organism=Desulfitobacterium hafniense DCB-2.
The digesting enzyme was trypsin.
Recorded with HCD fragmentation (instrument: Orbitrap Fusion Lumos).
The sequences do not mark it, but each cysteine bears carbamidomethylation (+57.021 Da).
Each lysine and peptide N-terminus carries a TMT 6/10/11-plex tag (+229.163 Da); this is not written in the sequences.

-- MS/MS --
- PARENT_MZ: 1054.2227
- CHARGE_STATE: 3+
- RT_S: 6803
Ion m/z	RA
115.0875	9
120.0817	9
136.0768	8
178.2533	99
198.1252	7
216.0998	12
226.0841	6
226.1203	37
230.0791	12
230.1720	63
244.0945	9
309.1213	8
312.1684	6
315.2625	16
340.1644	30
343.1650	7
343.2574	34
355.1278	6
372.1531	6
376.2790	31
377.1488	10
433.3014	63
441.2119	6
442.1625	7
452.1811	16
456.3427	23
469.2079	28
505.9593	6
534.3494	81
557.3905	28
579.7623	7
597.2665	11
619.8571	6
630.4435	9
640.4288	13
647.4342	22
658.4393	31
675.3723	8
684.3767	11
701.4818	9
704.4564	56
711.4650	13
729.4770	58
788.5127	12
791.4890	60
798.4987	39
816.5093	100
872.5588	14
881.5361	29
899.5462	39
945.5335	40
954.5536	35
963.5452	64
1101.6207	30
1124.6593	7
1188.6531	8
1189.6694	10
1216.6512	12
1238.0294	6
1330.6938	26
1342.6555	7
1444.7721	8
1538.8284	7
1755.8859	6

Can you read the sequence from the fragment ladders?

The 3+ precursor ion, m/z 1054.2227, has neutral mass 3159.646 Da.

Series: y; read from: C-terminus; start: water plus a proton (19.018):
y1 376.2790: +357.2612 = K(+229.16)
y2 433.3014: +57.0224 = G
y3 534.3494: +101.0480 = T
y4 647.4342: +113.0848 = L/I
y5 704.4564: +57.0222 = G
y6 791.4890: +87.0326 = S
y7 954.5536: +163.0646 = Y
y8 1101.6207: +147.0671 = F
y9 1216.6512: +115.0305 = D
y10 1330.6938: +114.0426 = N
Going from the last y ion to the whole peptide (MH+): 1829.96 = unidentified residues

b ions read from the N-terminal end; the starting point is a proton (1.007):
b1 343.2574: +342.2501 = L/I with the terminal +229.16
b2 456.3427: +113.0853 = L/I
b3 557.3905: +101.0478 = T
b4 658.4393: +101.0488 = T
b5 729.4770: +71.0377 = A
b6 816.5093: +87.0323 = S
b7 963.5452: +147.0359 = M(+15.99)
b9 1188.6531: +225.1079 = possibly P + Q

From b 1188.6531, y 1330.6938 and the neutral mass: 642.31 = unidentified residues

Combined: LLTTASM[Oxidation]<gap 225.1079><gap 642.31>NDFYSGLTGK. These steps give only the mass of each gap. L stands for leucine or isoleucine, which have the same mass.

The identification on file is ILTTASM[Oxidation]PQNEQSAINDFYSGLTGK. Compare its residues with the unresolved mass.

PQ weighs 225.111, for the gap of 225.1079.
NEQSAI weighs 642.297, for the gap of 642.31.
The peptide's calculated mass is 3159.616 Da.

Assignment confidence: 0.99
Ions assigned:
Imm-F 120.08
Imm-Y 136.08
int(PQ-CO) 198.13
int(QS) 216.10
int(NE-H2O) 226.08
int(PQ) 226.12
int(ND) 230.08
whole tag 230.17
int(NE) 244.09
a1 315.26
int(PQN) 340.16
int(IND) 343.17
b1 343.26
int(QNE) 372.15
y1 376.28
int(NDF) 377.15
y2 433.30
b2 456.34
int(PQNE) 469.21
y3 534.35
b3 557.39
int(PQNEQ) 597.27
a4 630.44
b4-H2O 640.43
y4 647.43
b4 658.44
a5 701.48
y5 704.46
b5-H2O 711.47
b5 729.48
a6 788.51
y6 791.49
b6-H2O 798.50
b6 816.51
b7-CH4SO 899.55
b7-H2O 945.53
y7 954.55
b7 963.55
y8 1101.62
b9-CH4SO 1124.66
b9 1188.65
y9 1216.65
y10 1330.69